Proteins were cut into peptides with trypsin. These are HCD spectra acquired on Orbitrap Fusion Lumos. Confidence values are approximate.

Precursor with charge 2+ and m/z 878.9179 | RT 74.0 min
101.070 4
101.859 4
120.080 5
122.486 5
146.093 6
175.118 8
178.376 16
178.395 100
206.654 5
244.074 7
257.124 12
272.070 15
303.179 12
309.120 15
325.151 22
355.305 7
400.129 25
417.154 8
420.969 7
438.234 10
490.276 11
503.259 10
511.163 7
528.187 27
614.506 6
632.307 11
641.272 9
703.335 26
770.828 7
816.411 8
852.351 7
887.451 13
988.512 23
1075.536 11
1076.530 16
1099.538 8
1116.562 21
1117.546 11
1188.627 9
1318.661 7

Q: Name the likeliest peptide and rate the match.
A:
1. (-17.03)-QC(+57.02)QQLQTAIAEAEQR [high]

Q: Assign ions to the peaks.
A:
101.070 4 Imm-Q
101.859 4 unassigned
120.080 5 unassigned
122.486 5 unassigned
146.093 6 unassigned
175.118 8 y1
178.376 16 unassigned
178.395 100 unassigned
206.654 5 unassigned
244.074 7 a2
257.124 12 internal-QQ
272.070 15 b2
303.179 12 y2
309.120 15 unassigned
325.151 22 unassigned
355.305 7 unassigned
400.129 25 b3
417.154 8 internal-C(+57.02)QQ
420.969 7 unassigned
438.234 10 unassigned
490.276 11 unassigned
503.259 10 y4
511.163 7 b4-NH3
528.187 27 b4
614.506 6 unassigned
632.307 11 y5
641.272 9 b5
703.335 26 y6
770.828 7 unassigned
816.411 8 y7
852.351 7 b7-H2O
887.451 13 y8
988.512 23 y9
1075.536 11 unassigned
1076.530 16 unassigned
1099.538 8 y10-NH3
1116.562 21 y10
1117.546 11 unassigned
1188.627 9 unassigned
1318.661 7 unassigned

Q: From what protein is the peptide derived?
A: Keratin, type II cytoskeletal 79 (KRT79, Q5XKE5), residues 382 to 396.

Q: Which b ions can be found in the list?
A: b2, b3, b4 and b5.